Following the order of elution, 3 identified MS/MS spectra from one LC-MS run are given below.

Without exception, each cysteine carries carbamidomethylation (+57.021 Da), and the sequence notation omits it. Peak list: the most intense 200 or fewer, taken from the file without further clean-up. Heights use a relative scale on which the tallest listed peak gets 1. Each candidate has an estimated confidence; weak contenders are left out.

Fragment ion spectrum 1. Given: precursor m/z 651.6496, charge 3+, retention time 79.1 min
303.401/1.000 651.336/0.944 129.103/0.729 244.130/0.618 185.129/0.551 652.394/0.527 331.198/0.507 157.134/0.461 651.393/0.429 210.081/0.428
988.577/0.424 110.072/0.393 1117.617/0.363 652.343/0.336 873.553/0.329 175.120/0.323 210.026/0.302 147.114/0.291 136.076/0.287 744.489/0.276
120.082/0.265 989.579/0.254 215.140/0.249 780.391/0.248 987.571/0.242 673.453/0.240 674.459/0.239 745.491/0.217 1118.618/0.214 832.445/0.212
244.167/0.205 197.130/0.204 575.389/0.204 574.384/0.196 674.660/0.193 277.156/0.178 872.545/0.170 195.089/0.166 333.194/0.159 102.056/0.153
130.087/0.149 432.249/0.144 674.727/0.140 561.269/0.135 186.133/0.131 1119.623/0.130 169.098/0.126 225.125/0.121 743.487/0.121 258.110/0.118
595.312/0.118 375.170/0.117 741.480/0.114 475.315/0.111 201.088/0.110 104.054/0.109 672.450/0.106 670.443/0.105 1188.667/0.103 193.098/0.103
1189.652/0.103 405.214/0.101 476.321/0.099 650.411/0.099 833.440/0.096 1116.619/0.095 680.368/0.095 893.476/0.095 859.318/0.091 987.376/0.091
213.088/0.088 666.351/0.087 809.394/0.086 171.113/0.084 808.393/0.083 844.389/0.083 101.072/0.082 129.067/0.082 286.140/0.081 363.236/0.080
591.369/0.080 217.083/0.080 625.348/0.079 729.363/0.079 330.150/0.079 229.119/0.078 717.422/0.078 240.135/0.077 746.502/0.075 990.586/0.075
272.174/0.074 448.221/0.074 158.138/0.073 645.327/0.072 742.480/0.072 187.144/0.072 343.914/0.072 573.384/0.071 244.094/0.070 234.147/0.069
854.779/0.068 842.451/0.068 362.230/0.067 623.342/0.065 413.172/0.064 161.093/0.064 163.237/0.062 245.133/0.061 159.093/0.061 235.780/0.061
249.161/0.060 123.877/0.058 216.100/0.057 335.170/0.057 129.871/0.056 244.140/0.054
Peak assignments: 147.114 (y_1), 234.147 (y_2), 331.198 (y_3), 432.249 (y_4), 595.312 (y_5), 666.351 (y_6), 780.391 (y_7), 893.476 (y_8), 561.269 (b_5), 729.363 (b_7), 844.389 (b_8), 129.103 (y_1-H2O), 130.087 (y_1-NH3), 193.098 (a_2), 102.056 (E immonium), 136.076 (Y immonium)
Likeliest peptide: GYKPDPADESLNAYTPSK (strong, 90%)
Formula: C86H129N21O31
Calculated mass: 1951.9163 Da
Backbone bonds with an ion: 11 of 17

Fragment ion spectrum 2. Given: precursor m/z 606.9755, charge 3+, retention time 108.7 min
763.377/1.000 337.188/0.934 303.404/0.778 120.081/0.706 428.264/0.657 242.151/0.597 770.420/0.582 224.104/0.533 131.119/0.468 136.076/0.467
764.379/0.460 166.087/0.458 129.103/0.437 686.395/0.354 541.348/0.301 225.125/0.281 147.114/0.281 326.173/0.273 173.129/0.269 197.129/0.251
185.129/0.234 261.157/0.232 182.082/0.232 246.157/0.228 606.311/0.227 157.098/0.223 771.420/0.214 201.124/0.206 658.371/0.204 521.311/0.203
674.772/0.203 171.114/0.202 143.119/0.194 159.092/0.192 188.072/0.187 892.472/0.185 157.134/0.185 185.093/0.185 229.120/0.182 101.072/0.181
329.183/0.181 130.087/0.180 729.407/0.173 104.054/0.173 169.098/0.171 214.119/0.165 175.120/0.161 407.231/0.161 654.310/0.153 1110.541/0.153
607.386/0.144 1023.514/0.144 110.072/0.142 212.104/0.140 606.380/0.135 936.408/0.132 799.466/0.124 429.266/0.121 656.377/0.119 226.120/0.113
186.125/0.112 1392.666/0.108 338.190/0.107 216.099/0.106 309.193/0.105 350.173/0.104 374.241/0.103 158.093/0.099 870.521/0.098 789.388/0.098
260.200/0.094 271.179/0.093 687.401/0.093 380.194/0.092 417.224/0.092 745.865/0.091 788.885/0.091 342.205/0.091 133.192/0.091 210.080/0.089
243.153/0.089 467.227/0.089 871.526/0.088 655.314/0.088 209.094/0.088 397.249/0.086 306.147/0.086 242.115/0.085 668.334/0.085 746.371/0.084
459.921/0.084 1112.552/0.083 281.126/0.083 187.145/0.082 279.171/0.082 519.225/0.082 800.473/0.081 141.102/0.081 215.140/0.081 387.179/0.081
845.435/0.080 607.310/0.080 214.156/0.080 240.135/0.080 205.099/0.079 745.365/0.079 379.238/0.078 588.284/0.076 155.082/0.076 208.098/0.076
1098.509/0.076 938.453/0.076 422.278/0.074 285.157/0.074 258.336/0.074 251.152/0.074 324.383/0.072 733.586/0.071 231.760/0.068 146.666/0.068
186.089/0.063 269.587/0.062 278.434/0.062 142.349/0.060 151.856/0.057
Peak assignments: 147.114 (y_1), 261.157 (y_2), 374.241 (y_3), 521.311 (y_4), 658.371 (y_5), 729.407 (y_6), 892.472 (y_7), 1023.514 (y_8), 1110.541 (y_9), 668.334 (y_12++), 745.365 (y_14++), 788.885 (y_15++), 242.151 (b_2), 329.183 (b_3), 129.103 (y_1-H2O), 130.087 (y_1-NH3), 225.125 (b_2-NH3), 214.156 (a_2), 212.104 (internal PGG), 224.104 (internal SPG-H2O), 226.120 (internal GPA), 242.115 (internal SPG), 380.194 (internal PGGPA), 467.227 (internal PGGPAS), 101.072 (Q immonium), 104.054 (M immonium), 110.072 (H immonium), 120.081 (F immonium), 136.076 (Y immonium), 243.153 (b_2 isotope), 745.865 (y_14++ isotope), 746.371 (y_14++ 2nd isotope), 789.388 (y_15++ isotope)
Likeliest peptide: IQSPGGPASMYAHFLNK at M+1 (very strong, 99%)
Formula: C82H124N22O23S
Calculated mass: 1816.8930 Da
Backbone bonds with an ion: 12 of 16

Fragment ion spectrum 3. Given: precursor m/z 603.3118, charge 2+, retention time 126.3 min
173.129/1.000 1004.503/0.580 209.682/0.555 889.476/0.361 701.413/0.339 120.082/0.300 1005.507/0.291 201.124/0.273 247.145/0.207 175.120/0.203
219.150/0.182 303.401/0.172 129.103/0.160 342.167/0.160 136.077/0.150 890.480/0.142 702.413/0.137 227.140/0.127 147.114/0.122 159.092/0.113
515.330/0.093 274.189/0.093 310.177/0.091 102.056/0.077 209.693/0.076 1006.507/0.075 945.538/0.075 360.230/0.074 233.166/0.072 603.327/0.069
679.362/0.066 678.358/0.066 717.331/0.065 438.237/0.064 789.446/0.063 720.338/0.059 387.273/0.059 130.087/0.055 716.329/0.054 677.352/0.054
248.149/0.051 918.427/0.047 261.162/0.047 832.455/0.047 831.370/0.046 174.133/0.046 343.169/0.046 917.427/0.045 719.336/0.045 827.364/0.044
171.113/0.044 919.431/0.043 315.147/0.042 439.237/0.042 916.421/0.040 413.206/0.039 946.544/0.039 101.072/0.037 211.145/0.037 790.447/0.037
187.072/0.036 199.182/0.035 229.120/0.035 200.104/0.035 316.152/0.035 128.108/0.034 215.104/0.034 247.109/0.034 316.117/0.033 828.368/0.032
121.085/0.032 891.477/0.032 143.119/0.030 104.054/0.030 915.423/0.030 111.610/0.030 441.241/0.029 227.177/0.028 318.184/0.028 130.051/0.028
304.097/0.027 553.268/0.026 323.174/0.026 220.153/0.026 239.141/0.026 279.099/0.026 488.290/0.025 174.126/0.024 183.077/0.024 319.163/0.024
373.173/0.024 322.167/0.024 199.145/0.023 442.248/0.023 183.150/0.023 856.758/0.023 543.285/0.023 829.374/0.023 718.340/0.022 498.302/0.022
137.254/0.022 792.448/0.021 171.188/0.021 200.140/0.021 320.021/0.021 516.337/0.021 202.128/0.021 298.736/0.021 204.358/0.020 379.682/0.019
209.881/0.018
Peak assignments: 175.120 (y_1), 274.189 (y_2), 387.273 (y_3), 515.330 (y_4), 701.413 (y_5), 832.455 (y_6), 889.476 (y_7), 1004.503 (y_8), 201.124 (b_2), 373.173 (b_4), 498.302 (y_4-NH3), 173.129 (a_2), 229.120 (internal LD), 304.097 (internal DGM), 315.147 (internal WQ), 101.072 (Q immonium), 104.054 (M immonium), 159.092 (W immonium), 174.133 (a_2 isotope), 202.128 (b_2 isotope), 516.337 (y_4 isotope), 702.413 (y_5 isotope), 890.480 (y_7 isotope), 891.477 (y_7 2nd isotope), 1005.507 (y_8 isotope), 1006.507 (y_8 2nd isotope)
Likeliest peptide: SLDGMWQLVR at M+1 (very strong, 99%)
Formula: C53H85N15O15S
Calculated mass: 1203.6070 Da
Backbone bonds with an ion: 8 of 9

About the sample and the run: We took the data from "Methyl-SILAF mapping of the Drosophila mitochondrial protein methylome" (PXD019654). The biological source of the sample is Drosophila melanogaster. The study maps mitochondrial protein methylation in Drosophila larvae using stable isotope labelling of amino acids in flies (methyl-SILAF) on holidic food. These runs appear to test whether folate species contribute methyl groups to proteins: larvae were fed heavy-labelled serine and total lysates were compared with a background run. Digest: trypsin. Fragmentation by HCD.